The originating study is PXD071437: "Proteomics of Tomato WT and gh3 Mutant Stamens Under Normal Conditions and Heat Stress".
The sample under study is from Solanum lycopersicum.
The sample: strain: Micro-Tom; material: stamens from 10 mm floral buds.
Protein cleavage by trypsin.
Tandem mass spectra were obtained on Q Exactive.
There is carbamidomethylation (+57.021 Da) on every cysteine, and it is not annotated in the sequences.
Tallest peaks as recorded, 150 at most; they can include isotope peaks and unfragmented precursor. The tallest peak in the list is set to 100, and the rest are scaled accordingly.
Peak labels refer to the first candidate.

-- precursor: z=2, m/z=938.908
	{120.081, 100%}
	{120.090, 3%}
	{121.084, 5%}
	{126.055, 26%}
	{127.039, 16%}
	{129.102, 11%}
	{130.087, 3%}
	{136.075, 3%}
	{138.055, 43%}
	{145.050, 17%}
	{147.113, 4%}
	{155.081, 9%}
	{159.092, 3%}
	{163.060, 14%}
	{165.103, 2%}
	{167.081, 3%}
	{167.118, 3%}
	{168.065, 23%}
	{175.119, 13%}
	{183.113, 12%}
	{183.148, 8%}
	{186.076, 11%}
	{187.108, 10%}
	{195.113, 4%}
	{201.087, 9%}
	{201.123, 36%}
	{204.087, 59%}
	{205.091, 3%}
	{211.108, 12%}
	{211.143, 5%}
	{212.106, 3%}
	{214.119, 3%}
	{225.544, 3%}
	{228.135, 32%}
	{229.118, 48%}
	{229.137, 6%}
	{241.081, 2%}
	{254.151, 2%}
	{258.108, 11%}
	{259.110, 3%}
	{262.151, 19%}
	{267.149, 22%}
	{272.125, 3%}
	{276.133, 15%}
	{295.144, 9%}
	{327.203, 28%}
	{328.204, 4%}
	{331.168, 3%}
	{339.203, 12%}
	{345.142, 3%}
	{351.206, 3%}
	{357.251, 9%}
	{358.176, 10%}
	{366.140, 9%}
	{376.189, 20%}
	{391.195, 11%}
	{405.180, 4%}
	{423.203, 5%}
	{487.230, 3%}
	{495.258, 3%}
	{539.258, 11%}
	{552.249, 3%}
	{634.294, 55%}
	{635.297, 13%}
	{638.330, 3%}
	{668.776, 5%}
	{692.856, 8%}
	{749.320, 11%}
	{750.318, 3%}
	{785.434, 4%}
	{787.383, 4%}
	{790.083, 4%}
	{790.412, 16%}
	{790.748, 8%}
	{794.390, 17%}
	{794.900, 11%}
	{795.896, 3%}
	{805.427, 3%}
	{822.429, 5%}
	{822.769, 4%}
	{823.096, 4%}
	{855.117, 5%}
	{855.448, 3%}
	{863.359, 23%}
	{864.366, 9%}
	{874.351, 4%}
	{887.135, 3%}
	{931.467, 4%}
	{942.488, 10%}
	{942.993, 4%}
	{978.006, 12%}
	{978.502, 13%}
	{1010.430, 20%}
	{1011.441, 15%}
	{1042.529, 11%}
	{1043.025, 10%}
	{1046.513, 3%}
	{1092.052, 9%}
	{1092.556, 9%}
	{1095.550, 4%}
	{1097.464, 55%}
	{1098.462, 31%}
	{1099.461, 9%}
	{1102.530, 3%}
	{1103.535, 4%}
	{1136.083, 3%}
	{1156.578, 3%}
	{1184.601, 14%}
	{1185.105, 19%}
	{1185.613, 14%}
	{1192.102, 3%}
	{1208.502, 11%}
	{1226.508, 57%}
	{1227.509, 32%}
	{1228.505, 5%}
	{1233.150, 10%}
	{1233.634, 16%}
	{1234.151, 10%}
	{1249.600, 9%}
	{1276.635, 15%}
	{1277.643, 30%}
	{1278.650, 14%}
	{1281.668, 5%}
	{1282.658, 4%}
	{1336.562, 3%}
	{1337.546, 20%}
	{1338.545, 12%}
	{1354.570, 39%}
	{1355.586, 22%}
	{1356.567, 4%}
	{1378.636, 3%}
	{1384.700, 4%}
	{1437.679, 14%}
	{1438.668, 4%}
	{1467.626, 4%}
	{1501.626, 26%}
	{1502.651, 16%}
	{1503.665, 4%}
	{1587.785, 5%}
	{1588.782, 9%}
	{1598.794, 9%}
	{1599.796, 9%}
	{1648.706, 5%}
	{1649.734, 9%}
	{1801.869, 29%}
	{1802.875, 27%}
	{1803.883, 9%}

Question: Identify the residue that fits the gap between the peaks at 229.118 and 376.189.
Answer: A difference of 147.071 is observed; it matches phenylalanine (F), residue mass 147.068.

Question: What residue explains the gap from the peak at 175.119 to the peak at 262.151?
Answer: That is a gap of 87.032, so it matches serine (S) (residue mass 87.032).

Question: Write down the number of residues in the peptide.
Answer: The peptide is 15 residues long.

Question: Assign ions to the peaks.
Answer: 175.119 (y1), 262.151 (y2), 391.195 (y3), 634.294 (y5), 749.320 (y6), 863.359 (y7), 1010.430 (y8), 1097.464 (y9), 1226.508 (y10), 1354.570 (y11), 1501.626 (y12), 1648.706 (y13), 229.118 (b2), 376.189 (b3), 1208.502 (y10-H2O), 1336.562 (y11-H2O), 1337.546 (y11-NH3), 668.776 (y11-H2O++), 211.108 (b2-H2O), 358.176 (b3-H2O), 201.123 (a2), 258.108 (int(QE)), 267.149 (int(FF-CO)), 276.133 (int(FQ)), 295.144 (int(FF)), 345.142 (int(QES)), 405.180 (int(FQE)), 423.203 (int(FFQ)), 552.249 (int(FFQE)), 120.081 (immonium F), 159.092 (immonium W), 121.084 (immonium F isotope), 259.110 (int(QE) isotope), 635.297 (y5 isotope), 750.318 (y6 isotope), 864.366 (y7 isotope), 1011.441 (y8 isotope), 1098.462 (y9 isotope), 1099.461 (y9 2nd isotope), 1227.509 (y10 isotope), 1228.505 (y10 2nd isotope), 1338.545 (y11-NH3 isotope)

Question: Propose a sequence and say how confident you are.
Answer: EVFFQESFNDGWESR (prob. 99%)

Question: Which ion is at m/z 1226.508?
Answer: The signal at m/z 1226.508 is annotated y10: the last 10 residues (ESFNDGWESR), charge 1+.

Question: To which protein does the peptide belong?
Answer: Calreticulin (A0A3Q7ENN1), residues 28 to 42.